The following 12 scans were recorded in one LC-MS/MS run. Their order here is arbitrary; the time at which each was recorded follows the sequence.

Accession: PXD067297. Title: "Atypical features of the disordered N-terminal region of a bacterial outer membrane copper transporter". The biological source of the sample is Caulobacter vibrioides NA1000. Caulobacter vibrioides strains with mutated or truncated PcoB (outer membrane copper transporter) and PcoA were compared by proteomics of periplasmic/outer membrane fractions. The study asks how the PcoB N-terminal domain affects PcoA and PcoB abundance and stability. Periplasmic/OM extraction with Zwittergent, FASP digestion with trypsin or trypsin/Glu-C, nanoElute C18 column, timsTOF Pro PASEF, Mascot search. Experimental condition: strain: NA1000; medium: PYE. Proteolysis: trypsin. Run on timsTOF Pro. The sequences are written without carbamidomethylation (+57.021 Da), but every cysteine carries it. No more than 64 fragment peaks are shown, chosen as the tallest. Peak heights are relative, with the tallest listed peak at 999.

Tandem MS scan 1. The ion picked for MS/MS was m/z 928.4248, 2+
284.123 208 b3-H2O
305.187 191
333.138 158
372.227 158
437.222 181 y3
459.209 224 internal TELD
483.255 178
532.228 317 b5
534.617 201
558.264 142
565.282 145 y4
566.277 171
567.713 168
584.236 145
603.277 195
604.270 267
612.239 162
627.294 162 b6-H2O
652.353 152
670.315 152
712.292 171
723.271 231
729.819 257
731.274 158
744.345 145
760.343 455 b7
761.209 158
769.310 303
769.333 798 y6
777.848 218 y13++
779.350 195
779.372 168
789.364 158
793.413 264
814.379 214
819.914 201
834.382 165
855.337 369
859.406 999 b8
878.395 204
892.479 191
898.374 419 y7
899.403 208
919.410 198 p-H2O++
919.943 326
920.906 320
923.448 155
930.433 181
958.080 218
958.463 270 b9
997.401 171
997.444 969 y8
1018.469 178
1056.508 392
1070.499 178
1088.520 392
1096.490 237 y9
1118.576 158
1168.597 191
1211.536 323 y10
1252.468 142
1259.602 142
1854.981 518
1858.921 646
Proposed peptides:
  TAETELDVVEGM(ox)QFDR (prob. 99%)
tR = 42.0 min

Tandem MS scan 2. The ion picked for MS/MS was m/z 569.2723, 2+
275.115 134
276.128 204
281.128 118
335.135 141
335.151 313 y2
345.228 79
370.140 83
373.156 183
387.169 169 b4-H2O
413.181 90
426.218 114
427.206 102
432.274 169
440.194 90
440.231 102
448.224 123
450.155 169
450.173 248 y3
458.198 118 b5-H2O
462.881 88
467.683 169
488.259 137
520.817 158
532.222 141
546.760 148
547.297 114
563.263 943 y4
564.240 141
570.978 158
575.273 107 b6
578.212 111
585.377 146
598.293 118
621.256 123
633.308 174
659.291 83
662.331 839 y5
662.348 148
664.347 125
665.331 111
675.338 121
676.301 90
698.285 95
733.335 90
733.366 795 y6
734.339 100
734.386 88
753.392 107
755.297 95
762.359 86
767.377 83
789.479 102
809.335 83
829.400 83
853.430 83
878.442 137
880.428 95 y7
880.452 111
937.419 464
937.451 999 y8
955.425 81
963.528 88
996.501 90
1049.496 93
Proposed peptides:
  AEGFAVIDCR (prob. 99%)
tR = 31.0 min

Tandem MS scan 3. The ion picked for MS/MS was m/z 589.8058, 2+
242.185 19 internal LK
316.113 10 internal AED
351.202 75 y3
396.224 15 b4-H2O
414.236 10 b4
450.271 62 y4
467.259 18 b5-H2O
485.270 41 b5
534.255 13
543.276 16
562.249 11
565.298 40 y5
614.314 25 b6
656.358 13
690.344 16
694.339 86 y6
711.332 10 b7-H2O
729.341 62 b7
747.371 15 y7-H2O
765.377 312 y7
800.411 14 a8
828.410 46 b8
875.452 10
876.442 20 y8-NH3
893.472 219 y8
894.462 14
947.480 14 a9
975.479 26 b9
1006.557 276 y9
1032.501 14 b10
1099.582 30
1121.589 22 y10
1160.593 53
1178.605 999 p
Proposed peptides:
  GDLKAEDVFGK (prob. 99%)
tR = 25.9 min

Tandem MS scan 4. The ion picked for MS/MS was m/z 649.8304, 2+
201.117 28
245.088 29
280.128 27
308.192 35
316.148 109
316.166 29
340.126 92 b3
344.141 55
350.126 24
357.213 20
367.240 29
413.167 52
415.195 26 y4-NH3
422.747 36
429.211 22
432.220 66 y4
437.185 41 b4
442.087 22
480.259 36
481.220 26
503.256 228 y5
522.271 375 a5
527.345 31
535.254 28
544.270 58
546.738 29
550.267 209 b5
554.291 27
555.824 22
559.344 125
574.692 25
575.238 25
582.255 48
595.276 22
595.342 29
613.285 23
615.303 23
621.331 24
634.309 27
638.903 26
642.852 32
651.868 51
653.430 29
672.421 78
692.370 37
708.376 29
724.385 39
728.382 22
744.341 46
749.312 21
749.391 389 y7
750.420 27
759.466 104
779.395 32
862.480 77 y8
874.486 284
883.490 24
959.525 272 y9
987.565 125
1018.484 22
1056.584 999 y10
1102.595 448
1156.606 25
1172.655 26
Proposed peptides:
  (pyro)-QMPPLVFAGEAR (prob. 99%)
tR = 51.9 min

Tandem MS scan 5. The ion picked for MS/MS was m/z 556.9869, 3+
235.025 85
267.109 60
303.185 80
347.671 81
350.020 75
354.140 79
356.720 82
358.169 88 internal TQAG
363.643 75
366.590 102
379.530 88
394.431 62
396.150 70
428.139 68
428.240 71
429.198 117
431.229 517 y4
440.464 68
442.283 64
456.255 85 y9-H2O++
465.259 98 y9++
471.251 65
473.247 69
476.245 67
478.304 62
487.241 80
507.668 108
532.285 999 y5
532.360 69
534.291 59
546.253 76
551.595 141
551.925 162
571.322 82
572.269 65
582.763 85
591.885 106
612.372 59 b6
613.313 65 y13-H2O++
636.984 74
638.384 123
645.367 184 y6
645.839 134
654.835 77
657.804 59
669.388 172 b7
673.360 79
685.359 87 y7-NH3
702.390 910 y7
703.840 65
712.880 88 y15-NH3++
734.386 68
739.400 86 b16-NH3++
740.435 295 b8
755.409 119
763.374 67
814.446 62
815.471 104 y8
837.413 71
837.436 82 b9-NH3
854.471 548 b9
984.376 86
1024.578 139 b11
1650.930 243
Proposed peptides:
  VKVVGEGANLGLTQAGR (prob. 99%)
tR = 27.9 min

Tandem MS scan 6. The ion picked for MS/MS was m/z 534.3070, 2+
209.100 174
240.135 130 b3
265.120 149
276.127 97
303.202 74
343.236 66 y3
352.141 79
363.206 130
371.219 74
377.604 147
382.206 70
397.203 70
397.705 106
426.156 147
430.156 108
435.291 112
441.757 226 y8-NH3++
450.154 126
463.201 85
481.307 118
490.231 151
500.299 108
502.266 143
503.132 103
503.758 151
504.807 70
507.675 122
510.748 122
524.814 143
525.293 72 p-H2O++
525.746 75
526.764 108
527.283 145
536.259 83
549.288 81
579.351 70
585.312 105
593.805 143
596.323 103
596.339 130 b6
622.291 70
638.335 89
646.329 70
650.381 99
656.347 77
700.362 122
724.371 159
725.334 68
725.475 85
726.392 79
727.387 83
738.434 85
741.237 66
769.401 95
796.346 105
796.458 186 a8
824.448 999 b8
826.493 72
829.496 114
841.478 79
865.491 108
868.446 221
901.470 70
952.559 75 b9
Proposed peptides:
  APAKEVEVKP (prob. 95%)
tR = 14.2 min

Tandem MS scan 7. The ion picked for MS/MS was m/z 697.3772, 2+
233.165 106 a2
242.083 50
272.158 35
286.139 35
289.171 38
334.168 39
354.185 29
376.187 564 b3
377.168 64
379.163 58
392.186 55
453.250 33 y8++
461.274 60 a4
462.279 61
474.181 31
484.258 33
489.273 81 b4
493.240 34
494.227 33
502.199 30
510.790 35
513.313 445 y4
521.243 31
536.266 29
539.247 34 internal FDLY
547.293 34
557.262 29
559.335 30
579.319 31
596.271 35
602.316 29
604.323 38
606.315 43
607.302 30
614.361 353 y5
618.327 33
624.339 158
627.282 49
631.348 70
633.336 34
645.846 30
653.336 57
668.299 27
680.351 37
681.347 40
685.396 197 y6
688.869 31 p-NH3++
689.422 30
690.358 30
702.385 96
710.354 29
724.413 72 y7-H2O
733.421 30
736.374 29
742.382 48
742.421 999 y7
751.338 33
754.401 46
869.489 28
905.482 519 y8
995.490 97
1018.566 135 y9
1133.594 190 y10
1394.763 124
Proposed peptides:
  LFDLYGATPLQR (prob. 99%)
tR = 44.3 min

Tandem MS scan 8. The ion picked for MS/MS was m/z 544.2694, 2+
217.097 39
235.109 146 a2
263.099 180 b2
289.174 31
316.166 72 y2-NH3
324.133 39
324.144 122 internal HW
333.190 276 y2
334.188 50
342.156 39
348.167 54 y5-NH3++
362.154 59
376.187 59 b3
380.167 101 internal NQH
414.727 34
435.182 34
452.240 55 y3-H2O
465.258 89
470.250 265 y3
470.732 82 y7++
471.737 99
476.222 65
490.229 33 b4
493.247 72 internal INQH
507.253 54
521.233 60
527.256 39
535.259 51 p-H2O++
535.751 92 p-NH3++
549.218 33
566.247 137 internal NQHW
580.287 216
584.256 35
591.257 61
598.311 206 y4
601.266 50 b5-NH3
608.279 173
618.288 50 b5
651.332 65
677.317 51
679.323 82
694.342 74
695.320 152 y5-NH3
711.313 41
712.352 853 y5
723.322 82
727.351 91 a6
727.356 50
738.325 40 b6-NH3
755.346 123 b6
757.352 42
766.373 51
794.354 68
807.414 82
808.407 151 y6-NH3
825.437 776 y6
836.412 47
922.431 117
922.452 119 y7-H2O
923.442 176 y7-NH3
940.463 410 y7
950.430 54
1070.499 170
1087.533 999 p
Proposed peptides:
  FDINQHWK (prob. 99%)
tR = 26.2 min

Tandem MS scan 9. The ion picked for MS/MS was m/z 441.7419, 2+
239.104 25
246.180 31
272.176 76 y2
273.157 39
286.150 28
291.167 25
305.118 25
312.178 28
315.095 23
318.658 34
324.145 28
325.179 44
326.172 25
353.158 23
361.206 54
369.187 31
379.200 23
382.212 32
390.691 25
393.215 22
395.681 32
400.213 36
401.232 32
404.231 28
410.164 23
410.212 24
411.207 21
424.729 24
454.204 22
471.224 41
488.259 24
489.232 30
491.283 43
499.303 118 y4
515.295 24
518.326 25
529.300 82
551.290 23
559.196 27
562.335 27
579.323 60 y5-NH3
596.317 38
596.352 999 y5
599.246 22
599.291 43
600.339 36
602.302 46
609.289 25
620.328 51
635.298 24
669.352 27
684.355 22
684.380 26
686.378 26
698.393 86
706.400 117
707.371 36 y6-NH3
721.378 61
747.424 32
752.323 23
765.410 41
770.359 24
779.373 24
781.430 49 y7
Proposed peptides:
  TGQPVQPR (prob. 95%)
tR = 9.9 min

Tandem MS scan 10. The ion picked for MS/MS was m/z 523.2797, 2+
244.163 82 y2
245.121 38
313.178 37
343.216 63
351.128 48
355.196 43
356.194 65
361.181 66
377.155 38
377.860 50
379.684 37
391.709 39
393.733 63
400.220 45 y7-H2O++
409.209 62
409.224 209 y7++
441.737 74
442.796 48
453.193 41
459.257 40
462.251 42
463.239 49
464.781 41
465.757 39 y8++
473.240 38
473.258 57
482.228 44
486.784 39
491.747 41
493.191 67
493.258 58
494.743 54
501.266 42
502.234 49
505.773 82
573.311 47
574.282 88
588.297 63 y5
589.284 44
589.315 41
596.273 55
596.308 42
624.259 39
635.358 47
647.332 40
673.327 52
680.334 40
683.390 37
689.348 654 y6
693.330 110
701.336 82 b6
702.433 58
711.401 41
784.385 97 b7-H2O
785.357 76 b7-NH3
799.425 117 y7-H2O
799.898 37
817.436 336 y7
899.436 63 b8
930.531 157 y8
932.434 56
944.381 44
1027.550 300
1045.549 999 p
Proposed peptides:
  DLKTNETPK (prob. 99%)
tR = 10.5 min

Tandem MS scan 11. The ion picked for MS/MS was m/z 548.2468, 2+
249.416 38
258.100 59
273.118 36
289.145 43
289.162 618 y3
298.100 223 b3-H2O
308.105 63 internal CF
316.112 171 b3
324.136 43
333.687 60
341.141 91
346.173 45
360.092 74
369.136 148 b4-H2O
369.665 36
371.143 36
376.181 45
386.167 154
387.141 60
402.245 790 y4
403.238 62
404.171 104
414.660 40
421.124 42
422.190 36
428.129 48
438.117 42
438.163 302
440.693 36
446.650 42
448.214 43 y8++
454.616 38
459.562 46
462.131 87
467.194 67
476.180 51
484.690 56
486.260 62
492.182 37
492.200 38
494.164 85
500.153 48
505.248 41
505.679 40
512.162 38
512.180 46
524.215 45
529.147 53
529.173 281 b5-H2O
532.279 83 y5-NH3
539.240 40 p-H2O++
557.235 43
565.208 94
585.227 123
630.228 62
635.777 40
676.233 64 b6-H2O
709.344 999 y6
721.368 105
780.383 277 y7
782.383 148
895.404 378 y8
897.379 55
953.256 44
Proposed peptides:
  EADACFIGGR (prob. 99%)
tR = 23.5 min

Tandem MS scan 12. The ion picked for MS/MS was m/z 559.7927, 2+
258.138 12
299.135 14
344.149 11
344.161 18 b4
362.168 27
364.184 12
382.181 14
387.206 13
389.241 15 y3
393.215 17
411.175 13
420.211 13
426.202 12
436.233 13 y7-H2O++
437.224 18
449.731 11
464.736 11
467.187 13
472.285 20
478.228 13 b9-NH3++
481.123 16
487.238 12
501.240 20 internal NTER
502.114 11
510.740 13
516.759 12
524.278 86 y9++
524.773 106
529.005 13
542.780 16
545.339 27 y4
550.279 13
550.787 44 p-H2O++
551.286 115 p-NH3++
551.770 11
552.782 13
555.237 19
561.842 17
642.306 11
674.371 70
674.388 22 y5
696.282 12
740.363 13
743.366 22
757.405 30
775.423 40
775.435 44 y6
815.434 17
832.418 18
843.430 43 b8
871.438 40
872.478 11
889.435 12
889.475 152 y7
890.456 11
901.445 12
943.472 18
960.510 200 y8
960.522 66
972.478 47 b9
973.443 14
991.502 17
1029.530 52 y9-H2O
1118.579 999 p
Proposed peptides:
  ASANTERLEK (prob. 99%)
tR = 9.3 min